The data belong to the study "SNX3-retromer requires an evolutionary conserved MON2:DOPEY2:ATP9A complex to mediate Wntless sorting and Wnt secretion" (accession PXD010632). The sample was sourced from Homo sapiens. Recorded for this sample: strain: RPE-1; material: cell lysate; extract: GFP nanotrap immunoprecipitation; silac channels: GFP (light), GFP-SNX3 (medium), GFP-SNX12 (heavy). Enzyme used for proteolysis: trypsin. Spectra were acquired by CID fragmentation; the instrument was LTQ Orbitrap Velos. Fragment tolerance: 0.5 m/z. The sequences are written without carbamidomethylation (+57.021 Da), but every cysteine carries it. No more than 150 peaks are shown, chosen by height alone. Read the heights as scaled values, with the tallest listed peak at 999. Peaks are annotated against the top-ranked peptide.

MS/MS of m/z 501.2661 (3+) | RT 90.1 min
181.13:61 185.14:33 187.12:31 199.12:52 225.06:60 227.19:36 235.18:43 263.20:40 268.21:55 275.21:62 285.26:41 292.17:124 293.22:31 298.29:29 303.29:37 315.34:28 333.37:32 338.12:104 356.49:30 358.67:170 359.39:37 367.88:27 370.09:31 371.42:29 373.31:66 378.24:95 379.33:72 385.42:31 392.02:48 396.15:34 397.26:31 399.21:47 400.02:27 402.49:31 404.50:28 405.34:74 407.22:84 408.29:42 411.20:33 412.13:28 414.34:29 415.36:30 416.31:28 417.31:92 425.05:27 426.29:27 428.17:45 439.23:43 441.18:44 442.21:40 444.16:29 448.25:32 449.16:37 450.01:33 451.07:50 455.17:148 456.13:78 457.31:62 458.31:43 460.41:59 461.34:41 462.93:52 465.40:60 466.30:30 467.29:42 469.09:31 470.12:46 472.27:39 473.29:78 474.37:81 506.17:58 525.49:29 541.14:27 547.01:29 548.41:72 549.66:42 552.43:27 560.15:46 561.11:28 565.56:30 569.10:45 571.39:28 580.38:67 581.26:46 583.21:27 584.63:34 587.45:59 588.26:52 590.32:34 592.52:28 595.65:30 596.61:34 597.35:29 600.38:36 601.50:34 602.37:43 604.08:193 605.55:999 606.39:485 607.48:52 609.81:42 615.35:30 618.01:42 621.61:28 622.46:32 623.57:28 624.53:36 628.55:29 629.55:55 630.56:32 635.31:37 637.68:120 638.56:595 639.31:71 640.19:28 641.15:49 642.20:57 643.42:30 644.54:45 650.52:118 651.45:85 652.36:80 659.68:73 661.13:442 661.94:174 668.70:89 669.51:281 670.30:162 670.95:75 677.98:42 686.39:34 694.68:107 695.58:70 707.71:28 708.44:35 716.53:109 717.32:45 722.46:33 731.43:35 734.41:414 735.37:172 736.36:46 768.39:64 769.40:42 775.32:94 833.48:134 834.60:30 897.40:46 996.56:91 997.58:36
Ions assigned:
- y2, 268.21
- y3, 405.34
- y5, 605.55
- y6, 734.41
- y7, 833.48
- y7++, 417.31
- y8, 996.56
- b2, 292.17
- b3, 407.22
- b6, 768.39
- b7, 897.40
- y4-H2O, 474.37
- y5 13C, 606.39
- y6 13C, 735.37
- y7 13C, 834.60
- y8 13C, 997.58
Possible identities:
#1 YQDVYVELSHIK[Label:13C(6)15N(2)] [99%]
Mods: a heavy SILAC label on K12; Chemical formula: C63[13C]6H104N14[15N]2O21; Explained intensity: 27%; Bond coverage: 8 of 11; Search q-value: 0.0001; Protein match: TRIO and F-actin-binding protein (TRIOBP, Q9H2D6); Taxon: Homo sapiens; Neutral mass: 1500.776 Da